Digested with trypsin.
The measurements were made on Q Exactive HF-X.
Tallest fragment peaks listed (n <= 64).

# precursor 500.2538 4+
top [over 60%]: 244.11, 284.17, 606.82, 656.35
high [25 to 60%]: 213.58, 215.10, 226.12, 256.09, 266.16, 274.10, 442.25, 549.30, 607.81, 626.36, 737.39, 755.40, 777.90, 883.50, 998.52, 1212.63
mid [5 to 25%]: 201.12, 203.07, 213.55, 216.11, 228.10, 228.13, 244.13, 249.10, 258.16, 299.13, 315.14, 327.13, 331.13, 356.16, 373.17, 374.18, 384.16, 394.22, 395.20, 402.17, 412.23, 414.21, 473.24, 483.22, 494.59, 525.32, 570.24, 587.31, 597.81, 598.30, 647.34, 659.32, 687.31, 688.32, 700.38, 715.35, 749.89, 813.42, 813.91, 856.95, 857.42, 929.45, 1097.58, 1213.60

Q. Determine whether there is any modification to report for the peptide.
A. No reportable modification.

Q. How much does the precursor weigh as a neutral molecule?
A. Applying (m/z − 1.00728) × 4 yields 1996.986 Da.

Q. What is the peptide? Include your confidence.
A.
#1 VADSAGWVDVDKETLQHK (prob. 99%)

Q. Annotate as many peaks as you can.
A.
- int. GW, 244.11
- int. DK, 244.13
- y2-H2O, 266.16
- y2, 284.17
- b4, 373.17
- y3-H2O, 394.22
- y3-NH3, 395.20
- y3, 412.23
- y7²⁺, 442.25
- b6-H2O, 483.22
- y4, 525.32
- y9²⁺, 549.30
- y10-H2O²⁺, 597.81
- y10-NH3²⁺, 598.30
- y10²⁺, 606.82
- y5, 626.36
- y11-H2O²⁺, 647.34
- y11²⁺, 656.35
- b7, 687.31
- y6-H2O, 737.39
- y6, 755.40
- y13²⁺, 777.90
- y14²⁺, 813.42
- y15²⁺, 856.95
- y7, 883.50
- y8, 998.52
- y9, 1097.58
- y10, 1212.63

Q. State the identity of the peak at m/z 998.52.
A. That's y8 at m/z 998.52, in other words the last 8 residues (DKETLQHK), charge 1+.

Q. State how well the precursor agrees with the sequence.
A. The deviation from the calculated m/z of 500.2536 is +0.3 ppm.